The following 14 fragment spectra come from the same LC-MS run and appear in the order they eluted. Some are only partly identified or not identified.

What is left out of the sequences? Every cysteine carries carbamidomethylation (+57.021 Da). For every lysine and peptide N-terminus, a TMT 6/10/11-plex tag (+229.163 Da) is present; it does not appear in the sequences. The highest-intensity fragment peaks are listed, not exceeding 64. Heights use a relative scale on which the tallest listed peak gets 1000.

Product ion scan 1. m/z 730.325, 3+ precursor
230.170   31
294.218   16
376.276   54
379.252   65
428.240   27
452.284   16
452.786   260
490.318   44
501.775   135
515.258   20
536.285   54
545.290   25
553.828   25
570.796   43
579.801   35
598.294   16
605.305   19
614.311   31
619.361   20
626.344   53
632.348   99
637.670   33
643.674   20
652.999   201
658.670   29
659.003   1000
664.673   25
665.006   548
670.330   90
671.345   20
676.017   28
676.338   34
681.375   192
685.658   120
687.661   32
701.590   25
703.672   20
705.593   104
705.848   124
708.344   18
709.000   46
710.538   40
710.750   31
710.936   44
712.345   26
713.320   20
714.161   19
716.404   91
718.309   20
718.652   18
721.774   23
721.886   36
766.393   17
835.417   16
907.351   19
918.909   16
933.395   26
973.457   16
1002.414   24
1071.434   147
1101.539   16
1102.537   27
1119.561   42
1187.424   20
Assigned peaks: 452.786 [b4-H3PO4^2]; 501.775 [b4^2]; 379.252 [b3-H3PO4^2]; 536.285 [b5-H2O^2]; 376.276 [y1]; 490.318 [y2]; 579.801 [b6-H3PO4^2]; 230.170 [tag ion]; 428.240 [b3^2]; 933.395 [y5]; 545.290 [b5^2]; 1002.414 [y6-H3PO4]; 1187.424 [y7]; 619.361 [y3]; 907.351 [b10^2]; 766.393 [y4]; 835.417 [y5-H3PO4]; 294.218 [b1^2]
Possible identities:
1) KS[+79.9663]TFSS[+79.9663]S[+79.9663]M[+15.9949]ENK, probability 50%
2) KST[+79.9663]FSS[+79.9663]S[+79.9663]M[+15.9949]ENK, probability 20%
3) KS[+79.9663]TFS[+79.9663]SS[+79.9663]M[+15.9949]ENK, probability 15%
4) KST[+79.9663]FS[+79.9663]SS[+79.9663]M[+15.9949]ENK, probability 10%
From protein: Phosphatidylinositol 4-phosphate 5-kinase (PIP5K, Q8I239)
Measured neutral mass: 2187.953 Da

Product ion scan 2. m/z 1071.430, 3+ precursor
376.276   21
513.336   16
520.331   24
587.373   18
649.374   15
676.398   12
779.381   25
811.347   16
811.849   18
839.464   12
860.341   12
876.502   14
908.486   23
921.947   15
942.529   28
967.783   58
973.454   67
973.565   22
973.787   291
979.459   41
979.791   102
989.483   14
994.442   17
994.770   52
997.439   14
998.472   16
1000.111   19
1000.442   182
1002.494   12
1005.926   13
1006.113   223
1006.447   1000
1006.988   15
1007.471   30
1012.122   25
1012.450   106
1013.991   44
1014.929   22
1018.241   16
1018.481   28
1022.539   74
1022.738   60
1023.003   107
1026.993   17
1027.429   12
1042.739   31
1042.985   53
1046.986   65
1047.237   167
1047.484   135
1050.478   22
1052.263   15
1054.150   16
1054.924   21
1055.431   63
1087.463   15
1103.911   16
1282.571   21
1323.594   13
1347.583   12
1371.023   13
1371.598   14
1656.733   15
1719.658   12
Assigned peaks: 908.486 [y5-H3PO4]; 1054.924 [b16-H3PO4^2]; 376.276 [y1]; 811.849 [b12-H3PO4^2 iso1]; 1103.911 [b16^2]; 513.336 [y2]; 811.347 [b12-H3PO4^2]; 1087.463 [b7]; 989.483 [b7-H3PO4]; 1323.594 [b9]; 860.341 [b5]; 676.398 [y3]; 839.464 [y4]; 1719.658 [b12]
Possible identities:
1) YGS[+79.9663]NENLHVNS[+79.9663]DEENDS[+79.9663]YYHK, probability 85%
2) Y[+79.9663]GSNENLHVNS[+79.9663]DEENDS[+79.9663]YYHK, probability 5%
Molecular formula: C122[13C]8H191N32[15N]2O55P3
Matched intensity: 6%
From protein: Uncharacterized protein (PF3D7_0521000, Q8I3Q2)
Measured neutral mass: 3211.268 Da

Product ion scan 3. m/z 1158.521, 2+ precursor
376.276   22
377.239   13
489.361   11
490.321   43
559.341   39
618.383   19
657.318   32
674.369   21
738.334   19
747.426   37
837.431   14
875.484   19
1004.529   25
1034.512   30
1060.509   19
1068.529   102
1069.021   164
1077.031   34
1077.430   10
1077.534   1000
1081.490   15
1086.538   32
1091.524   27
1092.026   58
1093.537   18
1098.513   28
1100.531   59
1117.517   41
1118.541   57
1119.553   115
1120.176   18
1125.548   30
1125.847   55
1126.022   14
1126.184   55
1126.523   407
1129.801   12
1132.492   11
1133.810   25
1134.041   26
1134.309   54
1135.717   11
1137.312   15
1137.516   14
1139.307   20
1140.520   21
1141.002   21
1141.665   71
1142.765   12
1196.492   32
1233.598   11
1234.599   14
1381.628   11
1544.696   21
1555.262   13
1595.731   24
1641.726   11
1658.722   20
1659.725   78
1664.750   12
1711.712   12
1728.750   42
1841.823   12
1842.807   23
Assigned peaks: 1126.523 [prec-CH4SO^2 iso1]; 1119.553 [b7]; 1659.725 [b11 iso1]; 490.321 [b2]; 559.341 [y3-H3PO4]; 747.426 [b4]; 1196.492 [y7]; 657.318 [y3]; 1098.513 [y7-H3PO4]; 1004.529 [b6]; 376.276 [y1]; 674.369 [y4-H3PO4]; 1658.722 [b11]; 875.484 [b5]; 618.383 [b3]; 1234.599 [b8 iso1]; 1126.022 [prec-CH4SO^2]; 837.431 [y5-H3PO4]; 377.239 [b1]; 1132.492 [y7-CH4SO]; 1233.598 [b8]
Possible identities:
1) FIQEQEDNM[+15.9949]YDS[+79.9663]NK via the M+1 peak, probability 90%
Molecular formula: C90[13C]8H150N21[15N]2O37PS
Matched intensity: 30%
From protein: Uncharacterized protein (PF3D7_0912000, Q8I332)
Measured neutral mass: 2315.027 Da (M+1 peak)

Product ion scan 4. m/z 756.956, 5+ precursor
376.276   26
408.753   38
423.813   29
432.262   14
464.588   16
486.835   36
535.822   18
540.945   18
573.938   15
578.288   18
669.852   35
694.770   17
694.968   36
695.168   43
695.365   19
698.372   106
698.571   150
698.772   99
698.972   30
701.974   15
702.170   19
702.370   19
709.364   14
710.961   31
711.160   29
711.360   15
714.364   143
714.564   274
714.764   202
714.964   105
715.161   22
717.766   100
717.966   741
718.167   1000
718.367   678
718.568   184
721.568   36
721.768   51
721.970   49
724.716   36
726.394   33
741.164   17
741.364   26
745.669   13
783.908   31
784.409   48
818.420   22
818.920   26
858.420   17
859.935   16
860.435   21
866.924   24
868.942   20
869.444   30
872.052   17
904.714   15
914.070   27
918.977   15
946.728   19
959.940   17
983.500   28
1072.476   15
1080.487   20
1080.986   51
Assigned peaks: 1080.986 [b14-NH3^2 iso1]; 784.409 [b9^2 iso1]; 408.753 [b3^2]; 486.835 [y5-H3PO4^2]; 669.852 [b7^2]; 726.394 [b8^2]; 783.908 [b9^2]; 869.444 [b11-H3PO4^2 iso1]; 423.813 [y3^2]; 818.920 [b10-H3PO4^2 iso1]; 376.276 [y1]; 818.420 [b10-H3PO4^2]; 1080.487 [b14-NH3^2]; 868.942 [b11-H3PO4^2]; 535.822 [y5^2]
Possible identities:
1) NKDETYEIDS[+79.9663]TVENDS[+79.9663]HDGS[+79.9663]LKK, probability 70%
2) NKDETYEIDST[+79.9663]VENDS[+79.9663]HDGS[+79.9663]LKK, probability 10%
3) NKDETYEIDS[+79.9663]T[+79.9663]VENDSHDGS[+79.9663]LKK, probability 5%
From protein: Pre-mRNA-processing-splicing factor 8, putative (PF3D7_0405400, Q8I1X5)
Measured neutral mass: 3779.744 Da

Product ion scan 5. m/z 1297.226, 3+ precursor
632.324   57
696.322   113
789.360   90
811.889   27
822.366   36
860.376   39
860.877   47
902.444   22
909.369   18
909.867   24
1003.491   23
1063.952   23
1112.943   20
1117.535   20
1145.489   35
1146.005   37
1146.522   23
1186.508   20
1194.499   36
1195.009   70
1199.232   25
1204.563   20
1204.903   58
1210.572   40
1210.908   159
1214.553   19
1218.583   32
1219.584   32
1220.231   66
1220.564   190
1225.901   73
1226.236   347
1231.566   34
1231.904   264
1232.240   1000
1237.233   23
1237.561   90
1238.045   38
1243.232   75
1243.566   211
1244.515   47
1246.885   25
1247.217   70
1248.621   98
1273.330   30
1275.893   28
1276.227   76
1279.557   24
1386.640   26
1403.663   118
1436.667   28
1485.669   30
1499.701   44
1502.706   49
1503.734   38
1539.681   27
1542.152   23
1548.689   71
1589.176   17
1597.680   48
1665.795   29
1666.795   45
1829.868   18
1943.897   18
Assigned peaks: 1403.663 [y13]; 696.322 [b4]; 789.360 [y7]; 1276.227 [prec-CH4SO^3 iso1]; 1548.689 [y26-H3PO4^2]; 1195.009 [b17-H3PO4^2]; 632.324 [b4-CH4SO]; 1597.680 [y26^2]; 860.877 [b12-H3PO4^2 iso1]; 1666.795 [y15 iso1]; 860.376 [b12-H3PO4^2]; 822.366 [b6-H3PO4]; 1219.584 [y11 iso1]; 1218.583 [y11]; 1485.669 [y24^2]; 1665.795 [y15]; 1436.667 [y24-H3PO4^2]; 1275.893 [prec-CH4SO^3]; 1386.640 [y13-NH3]; 909.867 [b12^2 iso1]; 1063.952 [b15-H3PO4^2]; 1003.491 [y9]; 1542.152 [b23-H2O^2]; 902.444 [y8]; 1117.535 [y10]; 1943.897 [y17]; 909.369 [b12^2]
Possible identities:
1) GFM[+15.9949]DGS[+79.9663]SKGS[+79.9663]NDEN[+0.9840]YYVGQTNTIGNTNNNR, probability 60%
2) GFM[+15.9949]DGS[+79.9663]SKGS[+79.9663]NDENYYVGQTNTIGNTNNNR via the M+1 peak, probability 10%
3) GFM[+15.9949]DGS[+79.9663]SKGS[+79.9663]N[+0.9840]DENYYVGQTNTIGNTNNNR, probability 5%
4) GFM[+15.9949]DGS[+79.9663]S[+79.9663]KGSNDENYYVGQTNTIGNTNNNR via the M+1 peak, probability 5%
From protein: AP2/ERF domain-containing protein PFD0985w (PFD0985w, Q8I1N6)
Measured neutral mass: 3888.656 Da

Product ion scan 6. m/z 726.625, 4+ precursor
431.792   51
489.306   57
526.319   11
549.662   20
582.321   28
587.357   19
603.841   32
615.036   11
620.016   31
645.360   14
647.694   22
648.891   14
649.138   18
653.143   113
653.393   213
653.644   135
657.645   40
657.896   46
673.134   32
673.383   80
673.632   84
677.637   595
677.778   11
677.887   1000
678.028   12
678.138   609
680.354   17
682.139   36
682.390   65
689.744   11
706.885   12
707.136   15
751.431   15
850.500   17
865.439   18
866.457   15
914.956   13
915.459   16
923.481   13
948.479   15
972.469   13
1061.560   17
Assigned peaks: 489.306 [y4^2]; 431.792 [y3^2]; 603.841 [y6^2]; 620.016 [y9^3]; 582.321 [y8^3]; 865.439 [b5]; 1061.560 [b7-H3PO4]; 680.354 [y10^3]; 915.459 [b11-H3PO4^2 iso1]; 948.479 [b6-H3PO4]; 645.360 [y7-H3PO4^2]; 914.956 [b11-H3PO4^2]; 972.469 [b12-H3PO4^2]; 526.319 [b3-H3PO4]
Possible identities:
1) NIS[+79.9663]QIT[+79.9663]IKT[+79.9663]NDDEKK, probability 85%
Molecular formula: C105[13C]16H210N25[15N]4O45P3
Matched intensity: 9%
From protein: CCAAT-box DNA binding protein subunit B (PF3D7_0618000, C6KT20)
Measured neutral mass: 2902.471 Da

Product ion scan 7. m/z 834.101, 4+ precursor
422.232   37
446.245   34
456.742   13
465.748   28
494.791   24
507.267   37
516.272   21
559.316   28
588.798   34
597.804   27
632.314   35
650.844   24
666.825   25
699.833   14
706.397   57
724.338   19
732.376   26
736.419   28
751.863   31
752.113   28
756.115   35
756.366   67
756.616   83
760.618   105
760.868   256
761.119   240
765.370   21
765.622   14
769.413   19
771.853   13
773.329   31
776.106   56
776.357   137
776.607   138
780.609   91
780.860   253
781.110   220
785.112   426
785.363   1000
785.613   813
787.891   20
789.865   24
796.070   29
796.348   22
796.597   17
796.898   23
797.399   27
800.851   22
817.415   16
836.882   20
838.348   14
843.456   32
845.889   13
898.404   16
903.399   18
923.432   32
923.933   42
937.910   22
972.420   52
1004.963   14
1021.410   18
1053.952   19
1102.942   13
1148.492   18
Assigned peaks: 706.397 [b4]; 507.267 [b7-H2O^2]; 422.232 [b5^2]; 632.314 [b9-H3PO4^2]; 588.798 [b8-H2O^2]; 446.245 [b2]; 843.456 [b5]; 773.329 [b11-H3PO4^2]; 465.748 [b6^2]; 559.316 [y7^2]; 597.804 [b8^2]; 797.399 [y11-H3PO4^2 iso1]; 732.376 [y10-H3PO4^2]; 650.844 [y9-H3PO4^2]; 494.791 [y6^2]; 796.898 [y11-H3PO4^2]; 937.910 [y13-H3PO4^2]; 516.272 [b7^2]; 836.882 [y11-H2O^2]; 903.399 [y12^2]; 1021.410 [y14-H3PO4^2]; 699.833 [y9^2]; 1102.942 [y15-H3PO4^2]; 456.742 [b6-H2O^2]; 845.889 [y11^2]
Possible identities:
1) TDLFHSTYS[+79.9663]S[+79.9663]DEYNS[+79.9663]EVQNDRK, probability 70%
2) TDLFHS[+79.9663]TYSS[+79.9663]DEYNS[+79.9663]EVQNDRK, probability 15%
From protein: Transcription elongation factor SPT6, putative (PF3D7_1406200, Q8IM32)
Measured neutral mass: 3332.375 Da

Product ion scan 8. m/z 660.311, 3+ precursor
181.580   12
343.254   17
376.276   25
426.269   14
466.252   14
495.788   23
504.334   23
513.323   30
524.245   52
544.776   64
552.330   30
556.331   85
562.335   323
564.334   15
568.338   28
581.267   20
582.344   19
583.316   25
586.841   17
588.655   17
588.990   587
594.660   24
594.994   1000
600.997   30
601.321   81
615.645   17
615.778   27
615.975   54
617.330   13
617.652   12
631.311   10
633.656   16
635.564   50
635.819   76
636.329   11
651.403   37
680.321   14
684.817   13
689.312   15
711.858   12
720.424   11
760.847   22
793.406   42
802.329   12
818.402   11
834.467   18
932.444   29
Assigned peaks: 601.321 [y7^2]; 544.776 [y6^2]; 524.245 [b6^2]; 793.406 [b5-H3PO4]; 651.403 [y3]; 552.330 [y7-H3PO4^2]; 513.323 [b3-H3PO4]; 932.444 [y5]; 615.778 [b8-H3PO4^2]; 376.276 [y1]; 504.334 [y2]; 495.788 [y6-H3PO4^2]; 581.267 [b7^2]; 834.467 [y5-H3PO4]; 343.254 [b1]; 689.312 [b9-H3PO4^2]; 680.321 [b4-H3PO4]; 684.817 [y8^2]; 802.329 [b10^2]; 818.402 [y4]; 720.424 [y4-H3PO4]
Possible identities:
1) LS[+79.9663]TS[+79.9663]LRNS[+79.9663]FQK, probability 60%
2) LST[+79.9663]S[+79.9663]LRNS[+79.9663]FQK, probability 40%
From protein: Myosin E, putative (PF3D7_0613900, C6KSY1)
Measured neutral mass: 1977.911 Da

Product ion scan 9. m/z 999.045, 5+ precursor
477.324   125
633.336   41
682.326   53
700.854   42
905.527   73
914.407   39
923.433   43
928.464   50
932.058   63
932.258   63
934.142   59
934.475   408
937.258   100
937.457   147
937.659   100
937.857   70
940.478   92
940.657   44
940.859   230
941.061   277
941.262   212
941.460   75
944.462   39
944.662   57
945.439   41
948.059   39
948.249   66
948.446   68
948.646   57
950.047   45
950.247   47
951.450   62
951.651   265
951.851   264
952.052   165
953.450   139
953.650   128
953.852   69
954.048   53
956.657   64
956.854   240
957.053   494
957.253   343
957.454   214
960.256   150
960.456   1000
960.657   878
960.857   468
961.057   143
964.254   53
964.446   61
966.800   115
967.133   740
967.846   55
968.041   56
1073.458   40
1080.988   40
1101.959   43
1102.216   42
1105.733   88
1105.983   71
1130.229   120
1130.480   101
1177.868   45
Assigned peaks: 477.324 [y2]; 905.527 [y6]; 682.326 [b7^2]; 700.854 [y10^2]; 633.336 [b7-H3PO4^2]
Possible identities:
1) NKS[+79.9663]TS[+79.9663]NIGIELYDNEKNS[+79.9663]DDS[+79.9663]CVHNEDSNNLTK, probability 20%
2) NKST[+79.9663]S[+79.9663]NIGIELYDNEKNS[+79.9663]DDS[+79.9663]CVHNEDSNNLTK, probability 10%
3) NKS[+79.9663]T[+79.9663]SNIGIELYDNEKNS[+79.9663]DDS[+79.9663]CVHNEDSNNLTK, probability 10%
Measured neutral mass: 4990.189 Da

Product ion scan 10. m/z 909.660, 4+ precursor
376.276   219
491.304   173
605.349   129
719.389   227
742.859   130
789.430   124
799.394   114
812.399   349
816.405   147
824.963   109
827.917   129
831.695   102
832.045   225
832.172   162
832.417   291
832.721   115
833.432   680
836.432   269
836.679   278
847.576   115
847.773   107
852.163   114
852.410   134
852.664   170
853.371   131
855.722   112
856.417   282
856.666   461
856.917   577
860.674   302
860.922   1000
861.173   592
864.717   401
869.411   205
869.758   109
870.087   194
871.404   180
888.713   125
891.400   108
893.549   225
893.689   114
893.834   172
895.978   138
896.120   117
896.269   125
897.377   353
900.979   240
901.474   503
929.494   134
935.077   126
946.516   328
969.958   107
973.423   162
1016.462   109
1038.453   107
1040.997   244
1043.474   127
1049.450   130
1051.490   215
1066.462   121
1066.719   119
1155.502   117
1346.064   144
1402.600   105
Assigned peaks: 833.432 [y5]; 897.377 [b18^3]; 946.516 [y6]; 1040.997 [b14-H3PO4^2]; 719.389 [y4]; 376.276 [y1]; 491.304 [y2]; 816.405 [y5-NH3]; 929.494 [y6-NH3]; 853.371 [y12-H2O^2]; 605.349 [y3]; 935.077 [b19^3]; 1155.502 [b15^2]
Possible identities:
1) VQEY[+79.9663]ILYRRNTS[+79.9663]S[+79.9663]VMS[+79.9663]NVINNNDK, probability 35%
2) VQEY[+79.9663]ILYRRNT[+79.9663]S[+79.9663]SVMS[+79.9663]NVINNNDK, probability 15%
3) VQEY[+79.9663]ILYRRNT[+79.9663]SS[+79.9663]VMS[+79.9663]NVINNNDK, probability 10%
4) VQEY[+79.9663]ILY[+79.9663]RRNTS[+79.9663]SVMS[+79.9663]NVINNNDK, probability 5%
Measured neutral mass: 3634.611 Da

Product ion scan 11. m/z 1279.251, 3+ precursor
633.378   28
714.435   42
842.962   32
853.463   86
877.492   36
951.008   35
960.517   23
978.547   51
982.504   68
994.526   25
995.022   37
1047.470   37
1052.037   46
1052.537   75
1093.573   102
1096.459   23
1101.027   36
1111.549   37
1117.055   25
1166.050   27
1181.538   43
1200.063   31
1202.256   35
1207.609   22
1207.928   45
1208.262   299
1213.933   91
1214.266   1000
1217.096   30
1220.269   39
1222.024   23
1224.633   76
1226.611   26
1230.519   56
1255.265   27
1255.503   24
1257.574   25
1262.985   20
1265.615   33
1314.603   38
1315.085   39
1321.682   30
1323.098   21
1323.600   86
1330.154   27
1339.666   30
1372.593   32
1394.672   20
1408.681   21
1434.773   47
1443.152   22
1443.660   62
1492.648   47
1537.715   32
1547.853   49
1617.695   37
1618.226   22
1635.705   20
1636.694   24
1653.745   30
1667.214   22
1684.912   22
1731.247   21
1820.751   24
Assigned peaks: 1093.573 [b8]; 853.463 [y5]; 1224.633 [y8]; 1052.537 [b17-H3PO4^2 iso1]; 982.504 [y6]; 1443.660 [b23-H3PO4^2 iso1]; 978.547 [b7]; 1547.853 [b12]; 1434.773 [b11]; 1052.037 [b17-H3PO4^2]; 714.435 [b5]; 995.022 [b16-H3PO4^2 iso1]; 1617.695 [y11-H2O]; 1111.549 [y7]; 1101.027 [b17^2]; 877.492 [b6]; 951.008 [b15-H3PO4^2]; 1537.715 [y11-H3PO4]; 842.962 [b13^2]; 1200.063 [b19-H3PO4^2]; 1321.682 [b10]; 1339.666 [y9]; 633.378 [y3]; 1257.574 [b20-H3PO4^2]; 994.526 [b16-H3PO4^2]; 1820.751 [y13-NH3]; 1684.912 [b13]; 1207.609 [y8-NH3]; 1443.152 [b23-H3PO4^2]; 1323.098 [y20-H3PO4^2]; 1408.681 [y10-H3PO4]; 1635.705 [y11]
Possible identities:
1) SVQGIYTN[+0.9840]DIILHS[+79.9663]FSDES[+79.9663]DLEEGYEQK, probability 90%
Molecular formula: C156[13C]8H251N35[15N]2O64P2
Matched intensity: 36%
From protein: Uncharacterized protein (PF3D7_1312800, Q8IEJ4)
Measured neutral mass: 3834.731 Da

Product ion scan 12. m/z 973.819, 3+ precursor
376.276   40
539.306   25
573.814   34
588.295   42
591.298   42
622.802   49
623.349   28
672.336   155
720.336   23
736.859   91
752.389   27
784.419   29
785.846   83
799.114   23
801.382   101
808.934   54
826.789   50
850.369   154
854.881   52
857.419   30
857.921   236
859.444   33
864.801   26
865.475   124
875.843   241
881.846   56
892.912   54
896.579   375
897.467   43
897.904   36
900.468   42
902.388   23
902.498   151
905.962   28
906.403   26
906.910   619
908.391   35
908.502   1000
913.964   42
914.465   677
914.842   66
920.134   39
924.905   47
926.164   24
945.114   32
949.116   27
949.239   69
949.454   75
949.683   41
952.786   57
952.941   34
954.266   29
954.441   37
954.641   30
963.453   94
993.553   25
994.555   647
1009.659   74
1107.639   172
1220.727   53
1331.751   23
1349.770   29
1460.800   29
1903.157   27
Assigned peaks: 914.465 [b11-H3PO4^2]; 994.555 [y6]; 906.910 [b10^2]; 896.579 [y6-H3PO4]; 857.921 [b10-H3PO4^2]; 1107.639 [y7]; 672.336 [b7-H3PO4^2]; 850.369 [b9^2]; 801.382 [b9-H3PO4^2]; 963.453 [b11^2]; 736.859 [b8-H3PO4^2]; 785.846 [b8^2]; 1009.659 [y7-H3PO4]; 1220.727 [y8]; 622.802 [b6-H3PO4^2]; 588.295 [b5^2]; 591.298 [b3-H3PO4]; 954.441 [b11-H2O^2]; 897.904 [b10-H2O^2]; 1349.770 [y9]; 1460.800 [y10-H2O]; 784.419 [y4]; 539.306 [b5-H3PO4^2]; 720.336 [b4-H3PO4]; 1331.751 [y9-H2O]
Possible identities:
1) EYS[+79.9663]EKS[+79.9663]VEEIIPIKT[+79.9663]NI, probability 95%
Molecular formula: C113[13C]12H209N23[15N]3O46P3
Matched intensity: 57%
From protein: Palmitoyltransferase (PF3D7_0528400, Q8I3I3)
Measured neutral mass: 2918.435 Da

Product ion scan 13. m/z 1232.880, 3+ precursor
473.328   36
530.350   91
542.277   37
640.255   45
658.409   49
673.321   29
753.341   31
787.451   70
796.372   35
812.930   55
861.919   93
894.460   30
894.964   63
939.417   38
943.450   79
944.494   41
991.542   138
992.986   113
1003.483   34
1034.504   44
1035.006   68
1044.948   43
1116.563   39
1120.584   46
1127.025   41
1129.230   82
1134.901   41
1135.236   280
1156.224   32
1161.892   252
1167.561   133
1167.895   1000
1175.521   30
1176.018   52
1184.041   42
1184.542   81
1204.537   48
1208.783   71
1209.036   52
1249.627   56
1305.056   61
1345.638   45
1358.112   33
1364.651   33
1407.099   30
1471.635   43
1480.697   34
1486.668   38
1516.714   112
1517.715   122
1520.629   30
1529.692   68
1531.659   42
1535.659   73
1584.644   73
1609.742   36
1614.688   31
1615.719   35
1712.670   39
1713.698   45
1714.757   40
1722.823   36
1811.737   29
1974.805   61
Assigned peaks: 991.542 [y7]; 992.986 [b14^2]; 861.919 [b12^2]; 530.350 [y3]; 943.450 [b13^2]; 787.451 [y5]; 1035.006 [b15-H3PO4^2 iso1]; 1974.805 [y14]; 1249.627 [y9]; 812.930 [b12-H3PO4^2]; 1176.018 [b17-H3PO4^2 iso1]; 658.409 [y4]; 1120.584 [y8]; 1345.638 [b9]; 640.255 [b3]; 1034.504 [b15-H3PO4^2]; 1531.659 [y11]; 1712.670 [y12]; 1116.563 [b7]; 542.277 [b3-H3PO4]; 473.328 [y2]; 1609.742 [b11]; 1722.823 [b12]; 796.372 [b11-H2O^2]; 1003.483 [b6]; 1364.651 [y10]; 1614.688 [y12-H3PO4]; 753.341 [b4]; 1175.521 [b17-H3PO4^2]; 894.460 [b13-H3PO4^2]; 1811.737 [y13]; 673.321 [b9^2]
Possible identities:
1) S[+79.9663]QDIHILNDTYLYVT[+79.9663]S[+79.9663]DEEGFEQGPK, probability 95%
Molecular formula: C148[13C]8H239N34[15N]2O61P3
Matched intensity: 34%
From protein: Protein phosphatase PPM11, putative (PF3D7_1208900, Q8I5V9)
Measured neutral mass: 3695.618 Da

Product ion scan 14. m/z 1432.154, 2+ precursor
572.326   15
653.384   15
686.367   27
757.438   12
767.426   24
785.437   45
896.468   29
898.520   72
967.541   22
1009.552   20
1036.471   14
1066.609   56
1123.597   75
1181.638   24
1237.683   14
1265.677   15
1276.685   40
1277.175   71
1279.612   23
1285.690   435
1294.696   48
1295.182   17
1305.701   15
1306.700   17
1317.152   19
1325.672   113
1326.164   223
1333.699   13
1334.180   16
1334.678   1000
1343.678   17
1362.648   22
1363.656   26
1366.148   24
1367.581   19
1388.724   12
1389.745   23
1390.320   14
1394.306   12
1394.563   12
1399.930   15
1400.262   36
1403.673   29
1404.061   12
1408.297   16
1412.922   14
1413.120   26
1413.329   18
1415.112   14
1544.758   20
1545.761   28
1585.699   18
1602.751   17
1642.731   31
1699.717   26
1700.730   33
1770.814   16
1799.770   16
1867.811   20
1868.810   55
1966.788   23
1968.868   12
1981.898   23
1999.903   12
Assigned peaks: 1123.597 [y7]; 898.520 [b6]; 1066.609 [b8-H3PO4]; 785.437 [b5]; 1700.730 [y11 iso1]; 1642.731 [b12-H3PO4]; 896.468 [y5]; 1403.673 [y9]; 686.367 [b4]; 1363.656 [b10-H3PO4 iso1]; 1699.717 [y11]; 767.426 [y4]; 1181.638 [b9-H3PO4]; 1279.612 [b9]; 1362.648 [b10-H3PO4]; 967.541 [b7-H3PO4]; 1867.811 [y13-H3PO4]; 1009.552 [y6]; 1306.700 [y9-H3PO4 iso1]; 1305.701 [y9-H3PO4]; 572.326 [b3]; 653.384 [y3]; 757.438 [a5]
Possible identities:
1) NVENVIS[+79.9663]VDT[+79.9663]S[+79.9663]INIENYNK, probability 98%
Molecular formula: C108[13C]8H192N27[15N]2O48P3
Matched intensity: 21%
From protein: Uncharacterized protein (PF3D7_0504800, C0H4C4)
Measured neutral mass: 2862.293 Da

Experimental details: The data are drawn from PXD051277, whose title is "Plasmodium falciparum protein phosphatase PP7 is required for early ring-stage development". Species of origin: Plasmodium falciparum 3D7. Recorded for this sample: strain: 3D7 DiCre PP7-HA:loxP; material: schizonts (saponin-lysed parasite pellet); medium: RPMI 1640 with Albumax II in human erythrocytes; extract: SMOAC phosphopeptide enrichment, basic reversed-phase fractionation; tmt channels: vehicle (DMSO) vs rapamycin-induced PP7 disruption, 5 each; fraction: fraction 4. Digested with trypsin. Instrument and fragmentation method: Orbitrap Eclipse, CID.